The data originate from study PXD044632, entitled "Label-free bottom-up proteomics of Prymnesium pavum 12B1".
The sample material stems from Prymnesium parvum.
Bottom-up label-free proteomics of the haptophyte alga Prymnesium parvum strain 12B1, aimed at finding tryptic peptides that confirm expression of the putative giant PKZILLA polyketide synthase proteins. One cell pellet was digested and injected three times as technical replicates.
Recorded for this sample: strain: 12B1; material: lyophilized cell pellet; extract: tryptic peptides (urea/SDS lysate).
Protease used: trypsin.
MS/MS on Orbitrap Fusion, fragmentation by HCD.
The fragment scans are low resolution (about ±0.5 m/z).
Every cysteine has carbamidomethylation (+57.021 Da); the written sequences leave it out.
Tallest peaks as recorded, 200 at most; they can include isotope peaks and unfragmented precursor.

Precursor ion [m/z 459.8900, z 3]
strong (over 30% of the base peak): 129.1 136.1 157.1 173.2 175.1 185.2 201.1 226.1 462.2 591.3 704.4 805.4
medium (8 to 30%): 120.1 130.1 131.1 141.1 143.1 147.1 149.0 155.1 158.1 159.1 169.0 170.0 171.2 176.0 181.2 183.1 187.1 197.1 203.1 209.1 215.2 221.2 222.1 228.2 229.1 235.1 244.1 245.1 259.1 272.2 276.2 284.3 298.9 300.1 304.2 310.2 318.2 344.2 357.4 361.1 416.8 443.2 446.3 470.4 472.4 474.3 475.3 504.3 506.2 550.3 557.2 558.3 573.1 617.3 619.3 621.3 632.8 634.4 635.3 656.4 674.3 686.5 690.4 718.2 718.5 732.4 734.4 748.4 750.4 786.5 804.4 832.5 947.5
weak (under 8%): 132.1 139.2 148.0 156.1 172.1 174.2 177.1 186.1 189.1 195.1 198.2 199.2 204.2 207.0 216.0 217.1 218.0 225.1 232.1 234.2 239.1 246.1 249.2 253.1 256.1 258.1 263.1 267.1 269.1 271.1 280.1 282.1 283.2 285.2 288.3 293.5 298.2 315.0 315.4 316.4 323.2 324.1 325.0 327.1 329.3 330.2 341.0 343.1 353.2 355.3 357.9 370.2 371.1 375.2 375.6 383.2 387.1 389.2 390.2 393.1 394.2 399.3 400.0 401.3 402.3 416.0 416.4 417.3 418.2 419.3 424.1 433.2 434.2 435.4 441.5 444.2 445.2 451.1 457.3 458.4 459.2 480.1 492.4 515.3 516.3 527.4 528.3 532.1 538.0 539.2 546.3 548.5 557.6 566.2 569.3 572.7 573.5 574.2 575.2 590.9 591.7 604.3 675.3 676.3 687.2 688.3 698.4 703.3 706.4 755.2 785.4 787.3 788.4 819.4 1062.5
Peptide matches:
1. LDSDDKIEWTR 99%
Elemental formula: C59H92N16O22
Calculated mass: 1376.6572 Da
Backbone bonds with an ion: 10 of 10
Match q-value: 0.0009
Source protein: Phosphotyrosine protein phosphatase I domain-containing protein (AB1Y20_011434, A0AB34IQ34)
Organism: Prymnesium parvum
Peak labels: 704.4 y5+, 591.3 y4+, 175.1 y1+, 201.1 a2+, 157.1 y1-H2O+, 462.2 y3+, 229.1 b2+, 159.1 imm(W), 474.3 y7++, 832.5 y6+, 632.8 y10++, 276.2 y2+, 416.8 y6++, 259.1 y2-NH3+, 947.5 y7+, 674.3 b6+, 1062.5 y8+, 546.3 b5+